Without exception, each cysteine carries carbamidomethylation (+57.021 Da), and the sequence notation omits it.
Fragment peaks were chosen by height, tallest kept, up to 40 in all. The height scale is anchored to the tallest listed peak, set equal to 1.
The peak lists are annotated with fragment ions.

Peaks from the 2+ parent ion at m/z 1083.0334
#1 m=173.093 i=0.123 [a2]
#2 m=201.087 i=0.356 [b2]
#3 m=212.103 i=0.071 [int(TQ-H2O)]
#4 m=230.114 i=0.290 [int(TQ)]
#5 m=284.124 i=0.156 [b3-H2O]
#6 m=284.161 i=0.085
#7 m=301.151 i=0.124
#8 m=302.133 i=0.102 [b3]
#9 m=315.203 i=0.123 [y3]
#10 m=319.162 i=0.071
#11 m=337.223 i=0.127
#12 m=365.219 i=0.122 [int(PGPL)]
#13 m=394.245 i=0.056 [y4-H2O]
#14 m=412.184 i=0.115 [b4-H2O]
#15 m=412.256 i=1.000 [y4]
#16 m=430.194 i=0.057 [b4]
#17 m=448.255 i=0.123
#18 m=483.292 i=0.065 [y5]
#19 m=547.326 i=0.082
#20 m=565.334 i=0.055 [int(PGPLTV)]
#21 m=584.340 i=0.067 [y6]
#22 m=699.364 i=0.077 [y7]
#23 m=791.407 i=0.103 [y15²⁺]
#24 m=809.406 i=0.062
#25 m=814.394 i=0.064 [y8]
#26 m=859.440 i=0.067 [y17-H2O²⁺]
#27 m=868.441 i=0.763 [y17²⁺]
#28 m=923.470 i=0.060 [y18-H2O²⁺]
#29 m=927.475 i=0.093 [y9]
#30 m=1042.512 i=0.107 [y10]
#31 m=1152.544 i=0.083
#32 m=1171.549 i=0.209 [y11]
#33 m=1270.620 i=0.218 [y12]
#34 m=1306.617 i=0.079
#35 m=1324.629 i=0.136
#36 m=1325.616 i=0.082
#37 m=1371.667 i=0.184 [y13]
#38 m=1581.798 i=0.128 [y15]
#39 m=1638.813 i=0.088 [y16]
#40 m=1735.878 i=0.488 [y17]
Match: AETQPGPLTVEDLDDTAPPAK
ID confidence: confident
Alternative assignments: none found
Modified residues: none; Formula: C93H149N23O36; Theoretical neutral mass: 2164.0536 Da; Explained intensity: 84%; Bond coverage: 16 of 20; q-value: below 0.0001; Organism: Myxococcus xanthus; Neutral mass: 2164.052 Da

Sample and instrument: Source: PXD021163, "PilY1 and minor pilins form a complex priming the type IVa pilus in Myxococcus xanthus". The sample is from Myxococcus xanthus DK 1622. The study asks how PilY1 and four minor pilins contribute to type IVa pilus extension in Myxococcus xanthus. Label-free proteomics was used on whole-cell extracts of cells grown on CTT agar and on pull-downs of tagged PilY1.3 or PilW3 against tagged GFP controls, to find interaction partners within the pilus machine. The sample: strain: DK1622 derivative. Proteins were proteolysed with trypsin. Tandem mass spectra were obtained on Q Exactive.